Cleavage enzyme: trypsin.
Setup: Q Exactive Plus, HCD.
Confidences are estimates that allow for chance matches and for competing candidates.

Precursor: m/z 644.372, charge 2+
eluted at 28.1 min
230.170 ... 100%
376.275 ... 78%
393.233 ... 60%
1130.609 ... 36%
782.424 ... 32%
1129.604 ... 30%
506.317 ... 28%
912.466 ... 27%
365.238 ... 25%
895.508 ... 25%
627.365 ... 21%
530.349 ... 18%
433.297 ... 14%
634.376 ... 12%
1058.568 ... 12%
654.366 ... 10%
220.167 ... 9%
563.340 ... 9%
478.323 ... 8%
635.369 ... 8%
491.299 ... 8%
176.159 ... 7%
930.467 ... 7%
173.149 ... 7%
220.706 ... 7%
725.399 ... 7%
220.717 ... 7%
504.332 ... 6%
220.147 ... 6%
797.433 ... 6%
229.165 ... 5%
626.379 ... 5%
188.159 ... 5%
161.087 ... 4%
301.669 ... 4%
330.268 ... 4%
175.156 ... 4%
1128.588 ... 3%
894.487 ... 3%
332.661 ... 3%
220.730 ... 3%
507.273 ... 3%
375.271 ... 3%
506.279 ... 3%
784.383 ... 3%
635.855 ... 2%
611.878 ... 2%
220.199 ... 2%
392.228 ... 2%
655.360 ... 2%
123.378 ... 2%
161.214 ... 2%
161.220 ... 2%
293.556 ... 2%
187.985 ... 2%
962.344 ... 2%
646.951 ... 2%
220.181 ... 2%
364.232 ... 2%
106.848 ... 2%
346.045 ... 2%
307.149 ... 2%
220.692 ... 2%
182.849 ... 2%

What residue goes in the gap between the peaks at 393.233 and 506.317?
Measured gap 113.084 versus residue mass 113.084: a match to leucine or isoleucine (L/I).

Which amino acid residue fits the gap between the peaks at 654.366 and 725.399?
They sit 71.033 apart, and that matches alanine (A) (residue mass 71.037).

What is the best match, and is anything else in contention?
* [+229.1629]-YIGAYDK[+229.1629] (very strong)

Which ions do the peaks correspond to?
ion	m/z
y1	376.28
y2	491.30
y3	654.37
y4	725.40
y5	782.42
y6	895.51
b1	393.23
b2	506.32
b3	563.34
b4	634.38
b5	797.43
b6	912.47
a1	365.24
a2	478.32
p-H2O(2+)	635.37
p-NH3(2+)	635.86
cleaved tag	230.17

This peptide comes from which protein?
Methyltransferase domain-containing protein (E8L03_13070, A0ABX6NGP2), residues 126 to 132 (other genes whose proteins hold it: 1).

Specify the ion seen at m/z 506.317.
The peak at m/z 506.317 comes from b2, that is, the first 2 residues (YI), charge 1+.